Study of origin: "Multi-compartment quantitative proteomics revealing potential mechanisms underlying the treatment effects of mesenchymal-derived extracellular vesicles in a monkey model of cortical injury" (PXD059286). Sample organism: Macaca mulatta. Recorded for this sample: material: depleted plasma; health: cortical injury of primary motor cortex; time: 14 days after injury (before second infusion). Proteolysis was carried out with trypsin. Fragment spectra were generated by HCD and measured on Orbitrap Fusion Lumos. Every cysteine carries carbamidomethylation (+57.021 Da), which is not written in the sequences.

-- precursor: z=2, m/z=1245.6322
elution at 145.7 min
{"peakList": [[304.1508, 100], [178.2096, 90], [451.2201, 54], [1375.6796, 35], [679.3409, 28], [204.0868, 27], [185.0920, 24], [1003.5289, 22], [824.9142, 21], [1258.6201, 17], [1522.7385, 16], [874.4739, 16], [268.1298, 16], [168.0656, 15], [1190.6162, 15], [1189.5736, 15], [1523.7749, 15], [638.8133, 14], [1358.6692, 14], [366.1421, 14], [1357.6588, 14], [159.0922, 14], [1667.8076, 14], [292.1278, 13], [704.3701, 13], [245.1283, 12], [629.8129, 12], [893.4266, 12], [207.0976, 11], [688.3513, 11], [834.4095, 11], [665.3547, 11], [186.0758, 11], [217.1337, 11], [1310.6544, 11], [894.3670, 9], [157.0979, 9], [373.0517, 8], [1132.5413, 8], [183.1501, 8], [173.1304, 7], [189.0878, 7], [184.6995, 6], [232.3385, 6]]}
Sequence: KGNIYQGLEADSVFSGFLIFPST
Confidence: 0.90
PTMs: none
Chemical formula: C116H172N26O35
Calculated monoisotopic mass: 2489.2478 Da
Share of listed intensity explained: 60%
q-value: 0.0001
Precursor neutral mass: 2489.250 Da
Order not shown by the fragments: K1-Q6, G7-L8, A10-D11, S15-I19, S22-T23
Labelled peaks:
y2	207.10
y3	304.15
y4	451.22
b6	704.37
b8	874.47
b9	1003.53
b11	1189.57
b12 2+	638.81
b13	1375.68
b13 2+	688.35
b14	1522.74
y2-H2O	189.09
b12-H2O	1258.62
b12-H2O 2+	629.81
b13-H2O	1357.66
b13-NH3	1358.67
b13-H2O 2+	679.34
b16-H2O 2+	824.91
int PS-CO	157.10
int PS	185.09
int FP-CO	217.13
int FP	245.13
int YQ	292.13